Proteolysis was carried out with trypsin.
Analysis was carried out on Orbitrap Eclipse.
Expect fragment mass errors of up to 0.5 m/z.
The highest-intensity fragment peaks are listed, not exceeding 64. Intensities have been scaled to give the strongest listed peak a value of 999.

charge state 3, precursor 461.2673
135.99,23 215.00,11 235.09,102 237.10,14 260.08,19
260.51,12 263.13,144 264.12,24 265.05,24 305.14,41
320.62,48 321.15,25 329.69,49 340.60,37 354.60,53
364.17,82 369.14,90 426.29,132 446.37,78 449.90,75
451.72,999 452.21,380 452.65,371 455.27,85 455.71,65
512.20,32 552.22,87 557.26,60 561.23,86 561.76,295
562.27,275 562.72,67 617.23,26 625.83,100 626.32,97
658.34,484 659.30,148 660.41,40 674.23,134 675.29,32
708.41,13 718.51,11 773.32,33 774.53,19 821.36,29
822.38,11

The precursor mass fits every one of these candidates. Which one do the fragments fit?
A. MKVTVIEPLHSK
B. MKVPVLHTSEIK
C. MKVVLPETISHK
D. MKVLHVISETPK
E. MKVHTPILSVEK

Option: D; peptide: MKVLHVISETPK. The counts of b and y ions that match are 5 for A, 4 for B, 5 for C, 14 for D and 4 for E.

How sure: 0.99
Fragment matches:
561.23 → y5
674.23 → y6
773.32 → y7
455.71 → y8²⁺
512.20 → y9²⁺
561.76 → y10²⁺
625.83 → y11²⁺
260.08 → b2
305.14 → b5²⁺
708.41 → b6
354.60 → b6²⁺
821.36 → b7
675.29 → y6 13C
822.38 → b7 13C